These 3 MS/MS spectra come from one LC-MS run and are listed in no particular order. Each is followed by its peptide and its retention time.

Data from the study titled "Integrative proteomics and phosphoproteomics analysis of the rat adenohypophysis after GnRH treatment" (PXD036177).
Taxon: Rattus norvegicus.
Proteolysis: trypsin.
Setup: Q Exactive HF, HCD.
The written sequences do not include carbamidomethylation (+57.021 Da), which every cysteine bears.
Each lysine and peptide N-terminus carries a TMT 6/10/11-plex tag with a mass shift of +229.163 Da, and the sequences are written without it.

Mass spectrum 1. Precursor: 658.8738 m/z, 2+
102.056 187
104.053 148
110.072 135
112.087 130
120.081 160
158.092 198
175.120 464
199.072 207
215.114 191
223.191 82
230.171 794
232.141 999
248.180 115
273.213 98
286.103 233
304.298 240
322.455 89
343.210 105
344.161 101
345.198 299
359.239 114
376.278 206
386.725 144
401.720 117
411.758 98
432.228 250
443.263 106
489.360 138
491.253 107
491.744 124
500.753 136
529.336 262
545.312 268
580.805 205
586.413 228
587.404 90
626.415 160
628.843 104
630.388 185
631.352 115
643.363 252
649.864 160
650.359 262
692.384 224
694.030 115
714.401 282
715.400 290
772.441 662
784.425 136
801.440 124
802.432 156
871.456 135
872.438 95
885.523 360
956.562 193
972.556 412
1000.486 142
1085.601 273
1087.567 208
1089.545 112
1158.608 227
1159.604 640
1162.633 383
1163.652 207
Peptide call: DSINILAEGR
Assignment confidence: high
Fragment ions:
102.056 187 imm. E
104.053 148 n/a
110.072 135 n/a
112.087 130 imm. R-NH3
120.081 160 n/a
158.092 198 y1-NH3
175.120 464 y1
199.072 207 n/a
215.114 191 y2-NH3
223.191 82 n/a
230.171 794 cleaved tag
232.141 999 y2
248.180 115 n/a
273.213 98 n/a
286.103 233 n/a
304.298 240 n/a
322.455 89 n/a
343.210 105 n/a
344.161 101 y3-NH3
345.198 299 b1
359.239 114 n/a
376.278 206 n/a
386.725 144 y7++
401.720 117 n/a
411.758 98 n/a
432.228 250 b2
443.263 106 y8++
489.360 138 n/a
491.253 107 n/a
491.744 124 n/a
500.753 136 n/a
529.336 262 n/a
545.312 268 b3
580.805 205 n/a
586.413 228 n/a
587.404 90 n/a
626.415 160 n/a
628.843 104 n/a
630.388 185 n/a
631.352 115 n/a
643.363 252 n/a
649.864 160 precursor-H2O++
650.359 262 precursor-NH3++
692.384 224 n/a
694.030 115 n/a
714.401 282 n/a
715.400 290 n/a
772.441 662 b5
784.425 136 n/a
801.440 124 n/a
802.432 156 n/a
871.456 135 n/a
872.438 95 n/a
885.523 360 b6
956.562 193 b7
972.556 412 y9
1000.486 142 n/a
1085.601 273 b8
1087.567 208 n/a
1089.545 112 n/a
1158.608 227 n/a
1159.604 640 n/a
1162.633 383 n/a
1163.652 207 n/a
RT: 36.7 min

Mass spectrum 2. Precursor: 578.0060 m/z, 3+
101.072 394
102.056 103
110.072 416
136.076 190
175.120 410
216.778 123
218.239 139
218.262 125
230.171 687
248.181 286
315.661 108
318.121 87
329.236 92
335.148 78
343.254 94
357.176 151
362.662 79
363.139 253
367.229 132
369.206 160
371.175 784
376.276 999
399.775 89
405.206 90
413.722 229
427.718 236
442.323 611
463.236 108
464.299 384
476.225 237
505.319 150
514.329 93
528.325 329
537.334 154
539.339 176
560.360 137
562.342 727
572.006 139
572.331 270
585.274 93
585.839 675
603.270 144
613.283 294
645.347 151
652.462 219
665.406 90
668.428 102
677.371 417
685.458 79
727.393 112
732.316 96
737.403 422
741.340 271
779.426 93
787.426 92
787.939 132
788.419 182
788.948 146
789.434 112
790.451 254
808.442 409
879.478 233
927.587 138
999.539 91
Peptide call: RVTVLEQN[+0.9840]GEK
Assignment confidence: high
Fragment ions:
101.072 394 imm. Q
102.056 103 imm. E
110.072 416 n/a
136.076 190 n/a
175.120 410 n/a
216.778 123 n/a
218.239 139 n/a
218.262 125 n/a
230.171 687 cleaved tag
248.181 286 n/a
315.661 108 n/a
318.121 87 n/a
329.236 92 n/a
335.148 78 n/a
343.254 94 n/a
357.176 151 n/a
362.662 79 n/a
363.139 253 n/a
367.229 132 n/a
369.206 160 n/a
371.175 784 n/a
376.276 999 y1
399.775 89 b5++
405.206 90 n/a
413.722 229 n/a
427.718 236 n/a
442.323 611 n/a
463.236 108 n/a
464.299 384 b6++
476.225 237 n/a
505.319 150 y2
514.329 93 n/a
528.325 329 b7++
537.334 154 n/a
539.339 176 n/a
560.360 137 n/a
562.342 727 y3
572.006 139 precursor-H2O+++
572.331 270 precursor-NH3+++
585.274 93 n/a
585.839 675 b8++
603.270 144 n/a
613.283 294 n/a
645.347 151 n/a
652.462 219 n/a
665.406 90 n/a
668.428 102 b4-NH3
677.371 417 y4
685.458 79 b4
727.393 112 n/a
732.316 96 n/a
737.403 422 n/a
741.340 271 n/a
779.426 93 n/a
787.426 92 n/a
787.939 132 n/a
788.419 182 n/a
788.948 146 n/a
789.434 112 n/a
790.451 254 n/a
808.442 409 n/a
879.478 233 n/a
927.587 138 b6
999.539 91 n/a
RT: 25.5 min

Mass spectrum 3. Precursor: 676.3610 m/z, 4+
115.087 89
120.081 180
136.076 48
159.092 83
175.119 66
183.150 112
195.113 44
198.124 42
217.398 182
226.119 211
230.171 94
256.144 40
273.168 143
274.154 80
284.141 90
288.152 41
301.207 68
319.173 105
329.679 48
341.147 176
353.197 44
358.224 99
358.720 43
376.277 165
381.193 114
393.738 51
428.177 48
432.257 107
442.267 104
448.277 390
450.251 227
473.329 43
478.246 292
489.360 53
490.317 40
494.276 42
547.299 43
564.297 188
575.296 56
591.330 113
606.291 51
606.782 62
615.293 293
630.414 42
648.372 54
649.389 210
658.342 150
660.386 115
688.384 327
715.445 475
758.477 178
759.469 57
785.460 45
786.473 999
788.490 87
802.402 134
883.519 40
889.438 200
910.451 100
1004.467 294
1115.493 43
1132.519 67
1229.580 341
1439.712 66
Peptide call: AFPLGAPPPWPIPQDSSGPELGSR
Assignment confidence: high
Fragment ions:
115.087 89 n/a
120.081 180 imm. F
136.076 48 n/a
159.092 83 imm. W
175.119 66 y1
183.150 112 n/a
195.113 44 int(PP)
198.124 42 int(PQ-CO)
217.398 182 n/a
226.119 211 int(PQ)
230.171 94 cleaved tag
256.144 40 int(PW-CO)
273.168 143 n/a
274.154 80 n/a
284.141 90 int(PW)
288.152 41 n/a
301.207 68 b1
319.173 105 y3
329.679 48 y6++
341.147 176 int(PQD)
353.197 44 n/a
358.224 99 n/a
358.720 43 n/a
376.277 165 n/a
381.193 114 int(PPW)
393.738 51 n/a
428.177 48 int(PQDS)
432.257 107 y4
442.267 104 n/a
448.277 390 b2
450.251 227 n/a
473.329 43 n/a
478.246 292 int(PPPW)
489.360 53 n/a
490.317 40 n/a
494.276 42 int(PWPI)
547.299 43 n/a
564.297 188 n/a
575.296 56 int(PPPWP)
591.330 113 int(PPWPI)
606.291 51 y12-H2O++
606.782 62 y12-NH3++
615.293 293 y12++
630.414 42 n/a
648.372 54 n/a
649.389 210 n/a
658.342 150 y6
660.386 115 n/a
688.384 327 int(PPPWPI)
715.445 475 b5
758.477 178 a6
759.469 57 n/a
785.460 45 n/a
786.473 999 b6
788.490 87 n/a
802.402 134 y8
883.519 40 b7
889.438 200 y9
910.451 100 y17++
1004.467 294 y10
1115.493 43 y11-NH3
1132.519 67 y11
1229.580 341 y12
1439.712 66 y14
RT: 51.0 min